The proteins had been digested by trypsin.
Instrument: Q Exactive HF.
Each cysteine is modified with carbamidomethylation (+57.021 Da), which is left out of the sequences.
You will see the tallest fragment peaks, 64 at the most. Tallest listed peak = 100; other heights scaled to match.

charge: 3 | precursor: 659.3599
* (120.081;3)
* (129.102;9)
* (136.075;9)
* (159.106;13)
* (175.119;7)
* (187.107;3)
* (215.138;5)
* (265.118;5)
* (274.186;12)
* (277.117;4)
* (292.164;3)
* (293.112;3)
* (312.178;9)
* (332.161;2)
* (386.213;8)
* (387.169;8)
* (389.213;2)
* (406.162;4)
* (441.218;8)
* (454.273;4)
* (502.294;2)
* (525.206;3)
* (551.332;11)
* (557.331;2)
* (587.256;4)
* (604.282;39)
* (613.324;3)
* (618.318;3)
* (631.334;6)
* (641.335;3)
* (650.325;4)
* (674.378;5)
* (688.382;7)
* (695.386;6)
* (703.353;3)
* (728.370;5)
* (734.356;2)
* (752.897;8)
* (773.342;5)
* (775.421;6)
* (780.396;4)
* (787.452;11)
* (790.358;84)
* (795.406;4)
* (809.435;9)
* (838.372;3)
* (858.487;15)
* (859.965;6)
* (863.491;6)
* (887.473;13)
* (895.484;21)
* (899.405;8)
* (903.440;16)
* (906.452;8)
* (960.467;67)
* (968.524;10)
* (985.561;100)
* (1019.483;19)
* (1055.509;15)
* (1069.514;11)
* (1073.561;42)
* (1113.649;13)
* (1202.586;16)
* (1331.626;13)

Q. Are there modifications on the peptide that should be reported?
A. None.

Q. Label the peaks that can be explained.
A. {"y_1": 175.119, "y_5": 674.378, "y_6": 775.421, "y_8": 985.561, "y_9": 1113.649, "y_9 2+": 557.331, "y_11 2+": 695.386, "y_12 2+": 752.897, "y_13 2+": 809.435, "y_14 2+": 859.965, "y_15 2+": 895.484, "b_2": 187.107, "y_8-NH3": 968.524, "immonium F": 120.081}

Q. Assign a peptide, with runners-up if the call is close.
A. SVATLDFEKPLTELEKR
Certainty: 99%

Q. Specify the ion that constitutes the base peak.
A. m/z 985.561 is identified as y_8, representing the last 8 residues (PLTELEKR), charge 1+.

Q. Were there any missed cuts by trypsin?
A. 1, located after K16.

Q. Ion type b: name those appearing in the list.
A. b2.

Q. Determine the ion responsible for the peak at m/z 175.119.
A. At m/z 175.119 the ion is y_1, which denotes the last residue (R), charge 1+.